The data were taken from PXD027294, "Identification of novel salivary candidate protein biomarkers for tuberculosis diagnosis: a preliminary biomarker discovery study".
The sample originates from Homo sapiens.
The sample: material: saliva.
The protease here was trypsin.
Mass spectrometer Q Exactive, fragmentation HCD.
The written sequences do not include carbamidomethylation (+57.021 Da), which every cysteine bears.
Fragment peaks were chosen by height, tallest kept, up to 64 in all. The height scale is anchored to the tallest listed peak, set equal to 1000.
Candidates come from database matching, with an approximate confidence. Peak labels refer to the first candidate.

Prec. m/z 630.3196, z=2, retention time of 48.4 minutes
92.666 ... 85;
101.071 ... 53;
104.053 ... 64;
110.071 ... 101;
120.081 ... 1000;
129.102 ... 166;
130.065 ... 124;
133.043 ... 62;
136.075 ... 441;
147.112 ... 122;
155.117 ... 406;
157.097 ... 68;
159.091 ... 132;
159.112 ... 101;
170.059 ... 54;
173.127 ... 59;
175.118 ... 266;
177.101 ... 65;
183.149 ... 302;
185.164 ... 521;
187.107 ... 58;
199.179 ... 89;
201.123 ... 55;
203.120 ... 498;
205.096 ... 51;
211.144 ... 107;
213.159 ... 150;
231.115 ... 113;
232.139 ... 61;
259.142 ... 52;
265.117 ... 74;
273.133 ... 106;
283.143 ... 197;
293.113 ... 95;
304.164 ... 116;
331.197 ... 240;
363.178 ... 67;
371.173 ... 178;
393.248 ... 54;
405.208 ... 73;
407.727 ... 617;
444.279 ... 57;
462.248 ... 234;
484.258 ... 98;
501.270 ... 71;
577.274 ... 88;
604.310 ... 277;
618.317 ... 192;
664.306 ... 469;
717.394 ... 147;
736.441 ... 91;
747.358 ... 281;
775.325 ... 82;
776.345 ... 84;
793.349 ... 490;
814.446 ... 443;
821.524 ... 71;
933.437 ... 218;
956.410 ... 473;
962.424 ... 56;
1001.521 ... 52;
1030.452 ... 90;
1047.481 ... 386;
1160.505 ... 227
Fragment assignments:
y1 +R: 175.12
y2 +E: 304.16
y3 +T: 405.21
y5 +NV: 618.32
y6 +E: 747.36
y7 +W: 933.44
y8 +N: 1047.48
b2 +VI: 213.16
y8-NH3: 1030.45
a2: 185.16
imm. W: 159.09
Candidates, best first:
1. VINWENVTER (confidence 0.99)
Chemical formula: C55H86N16O18
Precursor error: -4.7 ppm
Cleavages seen: 7 of 9
Source protein: Superoxide dismutase [Mn], mitochondrial (SOD2, P04179)
Observed mass: 1258.625 Da
Termini: one end was not made by the enzyme
Order not fixed by the main ion series: V1-I2, N6-V7